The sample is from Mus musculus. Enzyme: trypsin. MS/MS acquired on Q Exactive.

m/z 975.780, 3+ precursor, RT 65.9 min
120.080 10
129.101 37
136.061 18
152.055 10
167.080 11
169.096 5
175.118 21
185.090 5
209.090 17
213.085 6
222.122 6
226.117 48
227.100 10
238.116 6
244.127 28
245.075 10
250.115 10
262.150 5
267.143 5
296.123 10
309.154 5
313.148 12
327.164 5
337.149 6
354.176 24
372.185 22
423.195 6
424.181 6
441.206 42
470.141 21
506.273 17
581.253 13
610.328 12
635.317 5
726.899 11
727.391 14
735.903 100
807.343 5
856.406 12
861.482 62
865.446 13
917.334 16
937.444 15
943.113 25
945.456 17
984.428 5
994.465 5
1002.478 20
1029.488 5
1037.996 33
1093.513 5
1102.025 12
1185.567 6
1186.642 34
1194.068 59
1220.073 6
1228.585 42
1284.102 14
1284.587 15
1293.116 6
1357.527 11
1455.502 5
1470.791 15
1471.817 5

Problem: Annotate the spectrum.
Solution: 735.903 y12(2+), 861.482 y7, 1194.068 y21(2+), 226.117 b2-H2O, 441.206 b4-H3PO4, 1228.585 y22-H3PO4(2+), 1186.642 y10, 1037.996 y18(2+), 244.127 b2, 943.113 parent-H3PO4(3+), 354.176 b3-H2O, 372.185 b3, 175.118 y1, 1002.478 y17(2+), 506.273 y4, 945.456 y16(2+), 1470.791 y12, 727.391 y12-NH3(2+), 1102.025 y19(2+), 313.148 b6-H3PO4(2+), 167.080 int. PS-H2O, 726.899 y12-H2O(2+), 1357.527 b13-H3PO4, 227.100 b2-NH3, 185.090 int. PS, 1029.488 y18-NH3(2+), 309.154 y5-H2O(2+), 635.317 y5, 1455.502 b13, 1093.513 y19-NH3(2+), 262.150 y2

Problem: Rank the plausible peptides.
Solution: DKQS[+79.9663]PSQANGC[+57.0215]SDQRPIDILEMLSR
Probability correct: 98%